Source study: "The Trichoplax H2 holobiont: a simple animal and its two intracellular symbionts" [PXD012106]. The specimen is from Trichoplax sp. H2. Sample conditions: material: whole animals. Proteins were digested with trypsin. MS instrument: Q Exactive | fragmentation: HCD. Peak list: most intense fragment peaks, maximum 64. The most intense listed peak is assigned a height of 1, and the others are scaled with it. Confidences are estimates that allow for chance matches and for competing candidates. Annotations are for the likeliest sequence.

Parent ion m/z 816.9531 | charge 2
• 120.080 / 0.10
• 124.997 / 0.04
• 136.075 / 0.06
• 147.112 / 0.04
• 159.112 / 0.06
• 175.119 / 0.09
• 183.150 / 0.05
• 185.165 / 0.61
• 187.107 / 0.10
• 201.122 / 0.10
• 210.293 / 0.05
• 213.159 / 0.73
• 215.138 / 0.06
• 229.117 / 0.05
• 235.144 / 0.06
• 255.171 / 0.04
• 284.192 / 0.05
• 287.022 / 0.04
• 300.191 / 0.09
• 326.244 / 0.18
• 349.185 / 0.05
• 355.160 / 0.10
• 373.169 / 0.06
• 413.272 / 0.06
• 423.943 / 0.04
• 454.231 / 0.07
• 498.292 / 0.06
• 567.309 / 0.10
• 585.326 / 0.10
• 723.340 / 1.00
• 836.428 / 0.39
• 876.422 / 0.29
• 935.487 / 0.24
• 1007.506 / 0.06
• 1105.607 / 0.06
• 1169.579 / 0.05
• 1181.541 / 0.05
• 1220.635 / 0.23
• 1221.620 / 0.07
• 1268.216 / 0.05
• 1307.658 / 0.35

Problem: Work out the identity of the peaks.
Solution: Imm-Y = 136.075; y1 = 175.119; a2 = 185.165; internal IS = 201.122; b2 = 213.159; internal VIS = 300.191; b3 = 326.244; y3 = 349.185; internal ISN(deam)G = 373.169; b4 = 413.272; b6-H2O = 567.309; b6 = 585.326; y6 = 723.340; y7 = 836.428; y8 = 935.487; y10 = 1105.607; y11 = 1220.635; y12 = 1307.658

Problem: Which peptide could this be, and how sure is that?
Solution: LVISN(deam)GLVIPNYSSR
Assignment confidence: very strong, 99%
Next best: none

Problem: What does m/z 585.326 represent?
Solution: Identity of m/z 585.326: b6 - the first 6 residues (LVISNG), charge 1+.

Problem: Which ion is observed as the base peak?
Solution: Ion: y6. m/z: 723.340. Corresponds to the last 6 residues (PNYSSR), charge 1+.

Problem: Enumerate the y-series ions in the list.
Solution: y1, y3, y6, y7, y8, y10, y11 and y12.

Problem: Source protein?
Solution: Urocanate hydratase (TRIADDRAFT_36098, B3S0X0, Trichoplax adhaerens), residues 176 to 190.